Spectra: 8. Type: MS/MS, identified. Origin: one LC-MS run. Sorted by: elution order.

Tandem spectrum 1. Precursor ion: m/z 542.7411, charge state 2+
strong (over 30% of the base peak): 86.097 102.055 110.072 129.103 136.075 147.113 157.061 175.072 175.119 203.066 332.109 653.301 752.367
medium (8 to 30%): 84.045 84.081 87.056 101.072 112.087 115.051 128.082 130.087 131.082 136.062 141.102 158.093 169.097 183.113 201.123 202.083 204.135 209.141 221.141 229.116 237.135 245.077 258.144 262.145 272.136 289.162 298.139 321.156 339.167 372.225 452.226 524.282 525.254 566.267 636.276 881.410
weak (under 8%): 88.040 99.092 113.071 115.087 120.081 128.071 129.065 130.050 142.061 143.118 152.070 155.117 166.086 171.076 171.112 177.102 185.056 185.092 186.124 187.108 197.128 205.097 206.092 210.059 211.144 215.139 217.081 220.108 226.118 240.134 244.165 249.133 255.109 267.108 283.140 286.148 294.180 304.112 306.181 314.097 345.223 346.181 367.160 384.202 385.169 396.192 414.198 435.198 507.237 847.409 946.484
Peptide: SDEVSNYNR picked at isotope +1
Probability: 99%
Identified fragments:
* 203.07 = b2
* 653.30 = y5
* 175.12 = y1
* 332.11 = b3
* 175.07 = a2
* 136.08 = imm(Y)
* 102.06 = imm(E)
* 752.37 = y6
* 158.09 = y1-NH3
* 881.41 = y7
* 452.23 = y3
* 566.27 = y4
* 84.05 = imm(E-H2O)
* 112.09 = imm(R-NH3)
* 289.16 = y2
* 272.14 = y2-NH3
* 87.06 = imm(N)
* 636.28 = y5-NH3
* 185.06 = b2-H2O
* 314.10 = b3-H2O
* 88.04 = imm(D)
* 435.20 = y3-NH3
* 304.11 = a3

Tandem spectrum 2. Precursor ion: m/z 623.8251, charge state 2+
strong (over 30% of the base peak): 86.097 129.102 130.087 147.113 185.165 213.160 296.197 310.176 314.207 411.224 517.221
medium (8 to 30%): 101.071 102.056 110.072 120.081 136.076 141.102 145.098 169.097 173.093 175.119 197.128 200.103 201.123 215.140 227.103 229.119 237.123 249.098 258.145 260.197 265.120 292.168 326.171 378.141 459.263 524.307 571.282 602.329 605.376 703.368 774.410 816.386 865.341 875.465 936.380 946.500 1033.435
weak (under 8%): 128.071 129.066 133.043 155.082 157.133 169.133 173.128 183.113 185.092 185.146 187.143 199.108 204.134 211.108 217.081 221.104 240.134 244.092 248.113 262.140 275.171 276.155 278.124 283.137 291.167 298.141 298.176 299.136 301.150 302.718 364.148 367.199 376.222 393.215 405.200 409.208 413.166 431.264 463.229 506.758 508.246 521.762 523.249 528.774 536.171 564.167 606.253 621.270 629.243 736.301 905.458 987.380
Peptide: TAQATATGAGLER
Probability: 85%
Lower-ranked matches: none of these (15%)
Identified fragments:
* 86.10 = imm(L/I)
* 101.07 = imm(Q)
* 175.12 = y1
* 102.06 = imm(E)
* 875.47 = y9
* 946.50 = y10
* 145.10 = a2
* 774.41 = y8
* 173.09 = b2
* 602.33 = y6
* 703.37 = y7
* 301.15 = b3
* 528.77 = y11-H2O++
* 283.14 = b3-H2O
* 155.08 = b2-H2O

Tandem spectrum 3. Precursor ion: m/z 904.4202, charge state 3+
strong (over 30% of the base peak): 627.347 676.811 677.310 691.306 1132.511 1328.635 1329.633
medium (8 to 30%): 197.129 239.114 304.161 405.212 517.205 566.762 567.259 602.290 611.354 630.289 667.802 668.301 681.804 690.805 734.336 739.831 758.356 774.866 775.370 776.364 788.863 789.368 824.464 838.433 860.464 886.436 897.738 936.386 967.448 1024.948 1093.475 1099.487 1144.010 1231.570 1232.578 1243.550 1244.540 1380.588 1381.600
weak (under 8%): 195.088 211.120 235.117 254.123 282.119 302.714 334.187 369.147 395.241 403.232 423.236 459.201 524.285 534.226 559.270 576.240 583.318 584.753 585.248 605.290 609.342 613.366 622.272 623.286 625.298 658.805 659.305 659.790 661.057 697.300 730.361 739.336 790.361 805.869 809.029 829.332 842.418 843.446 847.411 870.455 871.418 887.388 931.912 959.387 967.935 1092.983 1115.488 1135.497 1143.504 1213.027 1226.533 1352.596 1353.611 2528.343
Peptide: ALTHTHDAHDSGHPVPVSDEAETER picked at isotope +3
Probability: 99%
Identified fragments:
* 1132.51 = y10
* 1329.63 = y12 iso1
* 1328.64 = y12
* 691.31 = b13++ iso1
* 690.81 = b13++
* 304.16 = y2
* 734.34 = y6
* 567.26 = y10++ iso1
* 789.37 = b15++ iso1
* 566.76 = y10++
* 776.36 = b7
* 936.39 = y8
* 1093.48 = y20++ iso1
* 758.36 = b7-H2O
* 1099.49 = b10
* 739.83 = b14++ iso1
* 681.80 = b13-H2O++
* 1144.01 = y21++ iso1
* 405.21 = y3
* 1243.55 = b12
* 1381.60 = b13 iso1
* 788.86 = b15++
* 1380.59 = b13
* 1232.58 = y11 iso1
* 897.74 = prec-NH3+++
* 1231.57 = y11
* 605.29 = y5
* 524.29 = b5
* 739.34 = b14++
* 282.12 = internal SGH
* 847.41 = b8
* 423.24 = b4
* 1115.49 = y10-NH3
* 1143.50 = y21++
* 334.19 = internal HPV
* 584.75 = b11-H2O++
* 395.24 = a4
* 1092.98 = y20++
* 622.27 = b12++

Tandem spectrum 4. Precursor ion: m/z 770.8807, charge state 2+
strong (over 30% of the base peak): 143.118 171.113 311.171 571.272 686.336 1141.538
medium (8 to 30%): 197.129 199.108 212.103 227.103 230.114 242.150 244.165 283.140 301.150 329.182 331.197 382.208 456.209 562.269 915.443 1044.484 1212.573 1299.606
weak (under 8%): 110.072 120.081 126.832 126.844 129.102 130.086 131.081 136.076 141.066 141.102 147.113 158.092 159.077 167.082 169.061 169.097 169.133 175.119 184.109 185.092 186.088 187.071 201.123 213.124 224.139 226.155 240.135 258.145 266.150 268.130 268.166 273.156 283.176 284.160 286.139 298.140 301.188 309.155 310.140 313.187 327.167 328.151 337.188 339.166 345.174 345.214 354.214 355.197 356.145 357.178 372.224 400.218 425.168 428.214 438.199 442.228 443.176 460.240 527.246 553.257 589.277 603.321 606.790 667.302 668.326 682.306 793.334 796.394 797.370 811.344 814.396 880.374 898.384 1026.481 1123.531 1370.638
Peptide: AVASAPETQPEESPK
Probability: 99%
Identified fragments:
* 1141.54 = y10
* 171.11 = b2
* 686.34 = y6
* 311.17 = b4-H2O
* 571.27 = y10++
* 143.12 = a2
* 242.15 = b3
* 212.10 = internal TQ-H2O
* 915.44 = y8
* 227.10 = internal PE
* 382.21 = b5-H2O
* 456.21 = internal PETQ
* 329.18 = b4
* 562.27 = y10-H2O++
* 230.11 = internal TQ
* 244.17 = y2
* 331.20 = y3
* 1212.57 = y11
* 1299.61 = y12
* 199.11 = internal PE-CO
* 1044.48 = y9
* 159.08 = internal AS
* 443.18 = internal PEES
* 1370.64 = y13
* 460.24 = y4
* 328.15 = internal PET
* 797.37 = y7-NH3
* 240.14 = internal VAS-H2O
* 372.22 = a5
* 147.11 = y1
* 1123.53 = y10-H2O
* 814.40 = y7
* 400.22 = b5
* 356.15 = internal PEE
* 129.10 = y1-H2O
* 141.07 = internal AS-H2O
* 301.19 = a4
* 668.33 = y6-H2O
* 606.79 = y11++
* 167.08 = internal SP-H2O
* 682.31 = internal PETQPE
* 310.14 = internal PET-H2O
* 131.08 = internal AS-CO
* 258.15 = internal VAS
* 298.14 = internal APE
* 130.09 = y1-NH3
* 226.16 = y2-H2O
* 185.09 = internal SP
* 169.10 = internal AP
* 442.23 = y4-H2O
* 1026.48 = y9-H2O
* 224.14 = b3-H2O
* 141.10 = internal AP-CO
* 309.16 = internal TQP-H2O
* 327.17 = internal TQP
* 313.19 = y3-H2O
* 589.28 = y5

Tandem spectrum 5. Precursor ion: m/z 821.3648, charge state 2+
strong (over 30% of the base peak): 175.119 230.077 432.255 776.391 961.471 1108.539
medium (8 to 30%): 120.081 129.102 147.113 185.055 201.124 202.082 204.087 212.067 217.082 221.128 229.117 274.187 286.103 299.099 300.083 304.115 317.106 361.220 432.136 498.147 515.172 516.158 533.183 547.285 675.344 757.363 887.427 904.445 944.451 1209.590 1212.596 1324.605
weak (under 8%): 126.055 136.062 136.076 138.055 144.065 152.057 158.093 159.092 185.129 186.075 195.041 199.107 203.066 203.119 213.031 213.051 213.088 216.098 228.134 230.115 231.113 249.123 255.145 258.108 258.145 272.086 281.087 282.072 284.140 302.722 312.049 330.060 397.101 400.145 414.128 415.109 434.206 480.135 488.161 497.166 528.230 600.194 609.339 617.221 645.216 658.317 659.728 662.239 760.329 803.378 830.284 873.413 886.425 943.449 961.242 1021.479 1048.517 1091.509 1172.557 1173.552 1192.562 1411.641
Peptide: DNSDTFGQTQDASVR picked at isotope +1
Probability: 99%
Identified fragments:
* 961.47 = y9
* 1108.54 = y10
* 230.08 = b2
* 432.26 = y4
* 776.39 = y7
* 175.12 = y1
* 1209.59 = y11
* 675.34 = y6
* 120.08 = imm(F)
* 361.22 = y3
* 547.29 = y5
* 904.45 = y8
* 944.45 = y9-NH3
* 202.08 = a2
* 304.12 = internal SDT
* 217.08 = internal DT
* 533.18 = b5
* 516.16 = b5-NH3
* 185.06 = internal SD-H2O
* 286.10 = internal SDT-H2O
* 1324.61 = y12
* 221.13 = internal TF-CO
* 317.11 = b3
* 515.17 = b5-H2O
* 300.08 = b3-NH3
* 432.14 = b4
* 887.43 = y8-NH3
* 212.07 = b2-H2O
* 274.19 = y2
* 299.10 = b3-H2O
* 213.05 = b2-NH3
* 1411.64 = y13
* 415.11 = b4-NH3
* 414.13 = b4-H2O
* 158.09 = y1-NH3
* 203.07 = internal SD
* 249.12 = internal TF
* 230.12 = internal QT
* 662.24 = b6-H2O
* 658.32 = y6-NH3
* 1192.56 = y11-NH3
* 1091.51 = y10-NH3
* 231.11 = internal TF-H2O
* 258.15 = internal ASV
* 434.21 = internal TFGQ

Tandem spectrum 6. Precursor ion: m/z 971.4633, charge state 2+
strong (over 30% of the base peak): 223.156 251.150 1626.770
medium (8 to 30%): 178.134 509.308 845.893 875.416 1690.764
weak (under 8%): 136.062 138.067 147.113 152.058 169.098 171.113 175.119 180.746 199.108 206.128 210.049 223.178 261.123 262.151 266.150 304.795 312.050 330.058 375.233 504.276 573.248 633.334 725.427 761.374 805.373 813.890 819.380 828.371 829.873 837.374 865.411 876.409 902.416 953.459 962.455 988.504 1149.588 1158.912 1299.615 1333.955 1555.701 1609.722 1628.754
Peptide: HIPTEM[Oxidation]NNLNQEEISR picked at isotope +1
Probability: 95%
Identified fragments:
* 223.16 = a2
* 251.15 = b2
* 1626.77 = y14-CH4SO
* 1690.76 = y14
* 845.89 = y14++
* 875.42 = y7
* 175.12 = y1
* 813.89 = y14-CH4SO++
* 504.28 = y4
* 988.50 = y8
* 262.15 = y2
* 375.23 = y3
* 171.11 = internal PT-CO
* 902.42 = y15++
* 962.46 = prec-NH3++
* 837.37 = y14-NH3++
* 761.37 = y6
* 199.11 = internal PT

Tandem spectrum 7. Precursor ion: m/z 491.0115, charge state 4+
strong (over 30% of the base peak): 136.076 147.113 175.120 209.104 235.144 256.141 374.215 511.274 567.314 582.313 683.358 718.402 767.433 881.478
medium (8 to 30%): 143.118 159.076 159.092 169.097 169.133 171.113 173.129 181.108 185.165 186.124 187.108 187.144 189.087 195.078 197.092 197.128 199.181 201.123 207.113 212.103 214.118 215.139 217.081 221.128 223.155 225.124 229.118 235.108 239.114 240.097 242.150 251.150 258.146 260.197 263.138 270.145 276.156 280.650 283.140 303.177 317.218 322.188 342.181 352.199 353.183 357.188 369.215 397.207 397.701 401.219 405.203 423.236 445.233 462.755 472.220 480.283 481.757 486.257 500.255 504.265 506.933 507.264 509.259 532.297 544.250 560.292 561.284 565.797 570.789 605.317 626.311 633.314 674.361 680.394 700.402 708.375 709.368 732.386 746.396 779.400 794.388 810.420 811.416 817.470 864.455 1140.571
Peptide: QQLAHLQSELQTAHAQR picked at isotope +2
Probability: 99%
Identified fragments:
* 511.27 = y4
* 683.36 = y6
* 374.22 = y3
* 175.12 = y1
* 582.31 = y5
* 256.14 = y4++
* 811.42 = y7
* 240.10 = b2-NH3
* 397.70 = y7-NH3++
* 560.29 = b5-H2O
* 423.24 = b4-H2O
* 322.19 = internal LAH
* 280.65 = b5-H2O++
* 509.26 = b9-H2O++
* 626.31 = y11-NH3++
* 303.18 = y2
* 239.11 = b2-H2O
* 397.21 = y7-H2O++
* 561.28 = b5-NH3
* 445.23 = b8-NH3++
* 570.79 = y10++
* 565.80 = b10-H2O++
* 674.36 = b6-NH3
* 462.76 = y8++
* 283.14 = y5-NH3++
* 794.39 = y7-NH3
* 353.18 = b3-NH3
* 486.26 = prec-NH3++++
* 401.22 = b7-H2O++
* 507.26 = y13+++ iso1
* 1140.57 = y10
* 352.20 = b3-H2O
* 342.18 = y6++
* 357.19 = y3-NH3
* 506.93 = y13+++

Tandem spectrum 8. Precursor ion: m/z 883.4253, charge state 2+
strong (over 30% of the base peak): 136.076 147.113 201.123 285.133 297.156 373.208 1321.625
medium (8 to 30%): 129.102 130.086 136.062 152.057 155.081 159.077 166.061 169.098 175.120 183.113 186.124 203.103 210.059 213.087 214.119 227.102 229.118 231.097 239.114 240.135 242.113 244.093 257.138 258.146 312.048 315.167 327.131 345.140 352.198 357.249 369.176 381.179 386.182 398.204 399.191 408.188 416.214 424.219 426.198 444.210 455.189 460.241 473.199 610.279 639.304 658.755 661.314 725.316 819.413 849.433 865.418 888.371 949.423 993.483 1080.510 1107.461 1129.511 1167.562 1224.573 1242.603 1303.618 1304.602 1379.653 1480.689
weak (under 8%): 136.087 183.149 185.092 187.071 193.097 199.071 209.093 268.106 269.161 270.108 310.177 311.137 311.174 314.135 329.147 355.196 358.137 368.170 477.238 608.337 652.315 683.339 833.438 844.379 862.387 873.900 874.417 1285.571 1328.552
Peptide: FHTHLLQYDGEGGYK picked at isotope +1
Probability: 99%
Identified fragments:
* 136.08 = imm(Y)
* 285.13 = b2
* 147.11 = y1
* 129.10 = y1-H2O
* 1224.57 = y11-H2O
* 424.22 = y4
* 130.09 = y1-NH3
* 610.28 = y6
* 257.14 = a2
* 1129.51 = y10
* 888.37 = y8
* 1379.65 = y12
* 725.32 = y7
* 1242.60 = y11
* 1480.69 = y13
* 386.18 = b3
* 310.18 = y2
* 874.42 = prec-NH3++
* 873.90 = prec-H2O++
* 368.17 = b3-H2O

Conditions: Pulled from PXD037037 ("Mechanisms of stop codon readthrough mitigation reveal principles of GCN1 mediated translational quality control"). Species listed for the study: Caenorhabditis elegans and Homo sapiens. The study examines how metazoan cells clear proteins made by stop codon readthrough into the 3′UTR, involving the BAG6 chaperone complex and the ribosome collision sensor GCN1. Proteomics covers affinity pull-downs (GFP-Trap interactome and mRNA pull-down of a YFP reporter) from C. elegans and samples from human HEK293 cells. Proteolytic enzyme: trypsin. Recorded with HCD fragmentation (instrument: Q Exactive HF).